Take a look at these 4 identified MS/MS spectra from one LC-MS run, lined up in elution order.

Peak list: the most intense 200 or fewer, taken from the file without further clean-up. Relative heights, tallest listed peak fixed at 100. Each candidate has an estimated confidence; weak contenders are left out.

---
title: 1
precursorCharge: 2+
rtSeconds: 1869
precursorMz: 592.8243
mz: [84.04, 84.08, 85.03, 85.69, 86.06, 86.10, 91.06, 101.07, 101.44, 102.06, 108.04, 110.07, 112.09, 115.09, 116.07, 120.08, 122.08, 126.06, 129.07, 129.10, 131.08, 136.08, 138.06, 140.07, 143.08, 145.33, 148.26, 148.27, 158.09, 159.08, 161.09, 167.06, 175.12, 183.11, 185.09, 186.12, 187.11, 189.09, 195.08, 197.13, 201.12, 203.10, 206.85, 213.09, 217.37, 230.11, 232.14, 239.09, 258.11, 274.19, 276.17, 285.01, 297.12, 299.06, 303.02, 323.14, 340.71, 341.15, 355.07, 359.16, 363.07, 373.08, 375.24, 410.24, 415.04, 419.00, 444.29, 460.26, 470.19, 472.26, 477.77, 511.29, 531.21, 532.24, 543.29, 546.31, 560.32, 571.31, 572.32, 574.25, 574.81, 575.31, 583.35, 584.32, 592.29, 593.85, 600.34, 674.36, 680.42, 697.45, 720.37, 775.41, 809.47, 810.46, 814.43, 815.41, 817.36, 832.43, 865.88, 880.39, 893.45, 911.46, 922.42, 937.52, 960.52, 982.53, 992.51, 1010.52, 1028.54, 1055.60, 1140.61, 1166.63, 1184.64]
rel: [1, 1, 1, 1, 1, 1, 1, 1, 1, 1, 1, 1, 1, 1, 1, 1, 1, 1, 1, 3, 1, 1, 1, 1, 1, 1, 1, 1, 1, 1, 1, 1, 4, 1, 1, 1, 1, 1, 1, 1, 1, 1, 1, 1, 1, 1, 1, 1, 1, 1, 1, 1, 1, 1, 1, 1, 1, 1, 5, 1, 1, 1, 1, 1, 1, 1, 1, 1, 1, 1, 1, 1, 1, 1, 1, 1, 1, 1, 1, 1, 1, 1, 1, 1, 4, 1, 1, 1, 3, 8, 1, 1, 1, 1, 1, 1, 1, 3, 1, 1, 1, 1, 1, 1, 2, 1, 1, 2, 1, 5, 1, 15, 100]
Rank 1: ETQEPRGLVR
Reliability: 90%
Mods: none; Bonds covered: 7 of 9; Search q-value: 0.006; Taxon: Homo sapiens
Peak identities:
m/z 175.12: y1
m/z 274.19: y2
m/z 444.29: y4
m/z 697.45: y6
m/z 477.77: y8(2+)
m/z 1055.60: y9
m/z 359.16: b3
m/z 911.46: b8
m/z 1010.52: b9
m/z 158.09: y1-NH3
m/z 680.42: y6-NH3
m/z 340.71: y6-NH3(2+)
m/z 809.47: y7-NH3
m/z 937.52: y8-NH3
m/z 213.09: b2-H2O
m/z 341.15: b3-H2O
m/z 470.19: b4-H2O
m/z 893.45: b8-H2O
m/z 992.51: b9-H2O
m/z 102.06: a1
m/z 203.10: a2
m/z 982.53: a9
m/z 584.32: precursor-NH3(2+)
m/z 1184.64: precursor
m/z 84.04: Imm-E-H2O
m/z 86.10: Imm-L/I
m/z 101.07: Imm-Q
m/z 112.09: Imm-R-NH3

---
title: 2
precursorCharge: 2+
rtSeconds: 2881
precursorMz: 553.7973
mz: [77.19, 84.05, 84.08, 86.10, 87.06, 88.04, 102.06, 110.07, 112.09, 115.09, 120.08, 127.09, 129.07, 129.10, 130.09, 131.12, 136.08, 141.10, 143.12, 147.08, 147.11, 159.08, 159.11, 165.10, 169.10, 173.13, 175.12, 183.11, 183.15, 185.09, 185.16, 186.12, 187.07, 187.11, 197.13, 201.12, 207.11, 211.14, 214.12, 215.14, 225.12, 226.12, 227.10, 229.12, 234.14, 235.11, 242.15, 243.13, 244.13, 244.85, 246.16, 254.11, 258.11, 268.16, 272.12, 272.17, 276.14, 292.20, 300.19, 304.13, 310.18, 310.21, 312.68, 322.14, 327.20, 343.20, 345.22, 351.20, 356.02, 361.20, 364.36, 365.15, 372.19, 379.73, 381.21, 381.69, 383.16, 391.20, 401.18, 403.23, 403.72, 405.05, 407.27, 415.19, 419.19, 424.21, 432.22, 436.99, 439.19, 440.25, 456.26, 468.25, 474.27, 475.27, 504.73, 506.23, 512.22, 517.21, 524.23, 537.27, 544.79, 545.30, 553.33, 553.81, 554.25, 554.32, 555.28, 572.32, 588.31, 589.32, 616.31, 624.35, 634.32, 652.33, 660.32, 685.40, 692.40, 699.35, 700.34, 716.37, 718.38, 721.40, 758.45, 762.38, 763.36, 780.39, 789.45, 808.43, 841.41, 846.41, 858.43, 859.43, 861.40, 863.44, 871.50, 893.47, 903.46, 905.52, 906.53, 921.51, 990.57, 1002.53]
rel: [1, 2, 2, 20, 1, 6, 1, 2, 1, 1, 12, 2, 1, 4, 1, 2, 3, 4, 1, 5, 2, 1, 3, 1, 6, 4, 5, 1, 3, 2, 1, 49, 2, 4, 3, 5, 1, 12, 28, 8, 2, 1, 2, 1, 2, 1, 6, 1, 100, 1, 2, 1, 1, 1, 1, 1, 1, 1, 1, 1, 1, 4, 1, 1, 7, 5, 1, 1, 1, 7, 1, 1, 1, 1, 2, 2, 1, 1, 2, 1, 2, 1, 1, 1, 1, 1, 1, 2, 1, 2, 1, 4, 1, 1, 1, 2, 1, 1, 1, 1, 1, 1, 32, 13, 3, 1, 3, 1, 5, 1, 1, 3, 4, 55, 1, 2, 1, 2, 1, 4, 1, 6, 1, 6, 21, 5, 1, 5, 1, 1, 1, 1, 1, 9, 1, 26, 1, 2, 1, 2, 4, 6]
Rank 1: NVIQPSSFSK
Reliability: 99%
Mods: none; Bonds covered: 7 of 9; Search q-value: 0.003; Taxon: Homo sapiens
Peak identities:
m/z 147.11: y1
m/z 234.14: y2
m/z 381.21: y3
m/z 468.25: y4
m/z 652.33: y6
m/z 780.39: y7
m/z 893.47: y8
m/z 214.12: b2
m/z 327.20: b3
m/z 129.10: y1-H2O
m/z 130.09: y1-NH3
m/z 537.27: y5-H2O
m/z 634.32: y6-H2O
m/z 762.38: y7-H2O
m/z 763.36: y7-NH3
m/z 381.69: y7-H2O(2+)
m/z 310.18: b3-NH3
m/z 87.06: a1
m/z 186.12: a2
m/z 544.79: precursor-H2O(2+)
m/z 185.09: internal PS
m/z 207.11: internal SF-CO
m/z 235.11: internal SF
m/z 242.15: internal IQ
m/z 254.11: internal PSS-H2O
m/z 272.12: internal PSS
m/z 304.13: internal SSF-H2O
m/z 322.14: internal SSF
m/z 419.19: internal PSSF
m/z 506.23: internal PSSFS
m/z 84.05: Imm-Q-NH3
m/z 84.08: Imm-K-NH3
m/z 86.10: Imm-L/I
m/z 120.08: Imm-F

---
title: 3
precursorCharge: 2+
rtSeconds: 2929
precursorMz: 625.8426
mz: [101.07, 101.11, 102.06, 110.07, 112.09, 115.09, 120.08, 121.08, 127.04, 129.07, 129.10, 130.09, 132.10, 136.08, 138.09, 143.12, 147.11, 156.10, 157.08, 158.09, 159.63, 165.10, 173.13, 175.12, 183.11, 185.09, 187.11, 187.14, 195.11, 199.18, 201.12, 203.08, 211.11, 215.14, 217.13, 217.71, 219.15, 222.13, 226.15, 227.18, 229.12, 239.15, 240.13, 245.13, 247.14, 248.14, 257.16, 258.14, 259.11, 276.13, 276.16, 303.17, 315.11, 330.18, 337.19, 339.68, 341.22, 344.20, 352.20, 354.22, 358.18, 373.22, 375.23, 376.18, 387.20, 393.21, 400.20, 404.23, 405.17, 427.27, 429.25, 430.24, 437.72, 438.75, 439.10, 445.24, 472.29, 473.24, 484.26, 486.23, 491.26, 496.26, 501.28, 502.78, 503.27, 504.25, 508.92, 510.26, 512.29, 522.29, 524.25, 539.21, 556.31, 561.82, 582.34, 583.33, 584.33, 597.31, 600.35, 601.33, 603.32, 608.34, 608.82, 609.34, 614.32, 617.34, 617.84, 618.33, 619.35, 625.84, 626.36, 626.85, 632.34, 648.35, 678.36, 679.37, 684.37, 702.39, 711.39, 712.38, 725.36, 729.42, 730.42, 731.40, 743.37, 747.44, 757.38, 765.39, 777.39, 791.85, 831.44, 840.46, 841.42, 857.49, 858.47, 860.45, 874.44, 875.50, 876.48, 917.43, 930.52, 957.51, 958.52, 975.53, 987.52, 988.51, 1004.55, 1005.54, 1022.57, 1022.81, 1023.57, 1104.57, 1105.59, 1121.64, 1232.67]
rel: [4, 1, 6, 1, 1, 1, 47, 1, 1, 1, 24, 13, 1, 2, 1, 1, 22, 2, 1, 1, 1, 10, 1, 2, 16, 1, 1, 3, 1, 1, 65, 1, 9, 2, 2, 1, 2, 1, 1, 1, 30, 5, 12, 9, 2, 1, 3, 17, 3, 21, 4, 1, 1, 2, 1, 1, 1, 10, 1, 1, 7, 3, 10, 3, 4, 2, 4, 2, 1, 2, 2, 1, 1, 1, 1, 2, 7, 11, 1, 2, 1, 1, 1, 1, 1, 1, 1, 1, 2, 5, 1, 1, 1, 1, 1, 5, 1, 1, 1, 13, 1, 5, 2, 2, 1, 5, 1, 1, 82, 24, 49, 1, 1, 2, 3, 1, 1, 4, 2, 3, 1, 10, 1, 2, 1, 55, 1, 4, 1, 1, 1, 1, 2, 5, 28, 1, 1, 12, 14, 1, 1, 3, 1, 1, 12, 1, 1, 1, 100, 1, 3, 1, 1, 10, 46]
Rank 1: EVFQKPFVEK
Reliability: 99%
Mods: none; Bonds covered: 9 of 9; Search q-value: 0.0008; Taxon: Homo sapiens
Peak identities:
m/z 147.11: y1
m/z 276.16: y2
m/z 375.23: y3
m/z 522.29: y4
m/z 619.35: y5
m/z 747.44: y6
m/z 875.50: y7
m/z 1022.57: y8
m/z 1121.64: y9
m/z 229.12: b2
m/z 376.18: b3
m/z 504.25: b4
m/z 632.34: b5
m/z 975.53: b8
m/z 1104.57: b9
m/z 129.10: y1-H2O
m/z 130.09: y1-NH3
m/z 258.14: y2-H2O
m/z 601.33: y5-H2O
m/z 857.49: y7-H2O
m/z 858.47: y7-NH3
m/z 429.25: y7-H2O(2+)
m/z 1004.55: y8-H2O
m/z 1005.54: y8-NH3
m/z 502.78: y8-H2O(2+)
m/z 503.27: y8-NH3(2+)
m/z 211.11: b2-H2O
m/z 358.18: b3-H2O
m/z 486.23: b4-H2O
m/z 614.32: b5-H2O
m/z 711.39: b6-H2O
m/z 712.38: b6-NH3
m/z 957.51: b8-H2O
m/z 102.06: a1
m/z 201.12: a2
m/z 625.84: precursor(2+)
m/z 217.13: internal PF-CO
m/z 219.15: internal VF-CO
m/z 226.15: internal KP
m/z 245.13: internal PF
m/z 247.14: internal VF
m/z 257.16: internal QK
m/z 344.20: internal PFV
m/z 354.22: internal QKP
m/z 373.22: internal KPF
m/z 404.23: internal FQK
m/z 472.29: internal KPFV
m/z 473.24: internal PFVE
m/z 501.28: internal FQKP
m/z 101.11: Imm-K
m/z 120.08: Imm-F
m/z 121.08: Imm-F M+1
m/z 958.52: b8-H2O M+1
m/z 1023.57: y8 M+1
m/z 1105.59: b9 M+1

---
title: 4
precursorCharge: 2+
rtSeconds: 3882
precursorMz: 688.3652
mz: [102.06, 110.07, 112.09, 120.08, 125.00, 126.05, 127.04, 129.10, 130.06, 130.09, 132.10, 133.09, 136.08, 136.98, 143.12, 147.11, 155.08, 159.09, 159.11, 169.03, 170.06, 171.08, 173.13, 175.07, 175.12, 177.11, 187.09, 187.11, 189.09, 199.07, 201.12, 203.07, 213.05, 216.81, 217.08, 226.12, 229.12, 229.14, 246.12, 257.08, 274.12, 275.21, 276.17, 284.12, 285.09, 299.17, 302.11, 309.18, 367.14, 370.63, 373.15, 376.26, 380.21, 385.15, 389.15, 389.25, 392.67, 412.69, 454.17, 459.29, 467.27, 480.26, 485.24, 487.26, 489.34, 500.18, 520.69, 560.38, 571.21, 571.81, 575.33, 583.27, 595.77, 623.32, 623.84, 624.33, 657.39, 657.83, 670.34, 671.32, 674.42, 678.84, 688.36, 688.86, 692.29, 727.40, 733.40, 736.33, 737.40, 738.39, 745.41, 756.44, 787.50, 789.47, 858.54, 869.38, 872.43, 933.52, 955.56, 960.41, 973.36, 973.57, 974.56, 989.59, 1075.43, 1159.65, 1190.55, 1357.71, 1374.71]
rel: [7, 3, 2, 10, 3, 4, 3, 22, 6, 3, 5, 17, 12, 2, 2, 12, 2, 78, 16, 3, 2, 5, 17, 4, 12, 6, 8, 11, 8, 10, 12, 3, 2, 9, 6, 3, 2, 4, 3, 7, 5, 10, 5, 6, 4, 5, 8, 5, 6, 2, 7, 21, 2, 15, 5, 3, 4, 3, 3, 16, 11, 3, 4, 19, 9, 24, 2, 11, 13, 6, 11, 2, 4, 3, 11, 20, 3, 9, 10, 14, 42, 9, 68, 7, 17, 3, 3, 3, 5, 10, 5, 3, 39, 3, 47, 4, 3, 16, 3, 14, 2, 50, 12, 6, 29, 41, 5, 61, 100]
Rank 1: ESWDALNAITKK
Reliability: 99%
Mods: none; Bonds covered: 11 of 11; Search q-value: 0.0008; Taxon: Homo sapiens
Peak identities:
m/z 147.11: y1
m/z 275.21: y2
m/z 376.26: y3
m/z 489.34: y4
m/z 560.38: y5
m/z 674.42: y6
m/z 787.50: y7
m/z 858.54: y8
m/z 973.57: y9
m/z 1159.65: y10
m/z 623.84: y11(2+)
m/z 217.08: b2
m/z 129.10: y1-H2O
m/z 130.09: y1-NH3
m/z 657.39: y6-NH3
m/z 955.56: y9-H2O
m/z 571.81: y10-NH3(2+)
m/z 199.07: b2-H2O
m/z 385.15: b3-H2O
m/z 500.18: b4-H2O
m/z 571.21: b5-H2O
m/z 869.38: b8-H2O
m/z 102.06: a1
m/z 189.09: a2
m/z 688.36: precursor(2+)
m/z 246.12: internal SW-CO
m/z 274.12: internal SW
m/z 299.17: internal ALN
m/z 302.11: internal WD
m/z 373.15: internal WDA
m/z 389.15: internal SWD
m/z 159.09: Imm-W
m/z 688.86: precursor(2+) M+1

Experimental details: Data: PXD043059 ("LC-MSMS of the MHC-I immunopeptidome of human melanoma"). The origin of the sample is Homo sapiens. Sample conditions: extract: MHC class I immunoprecipitated peptides. These peptides were analyzed without prior protease digestion. Instrument = orbitrap.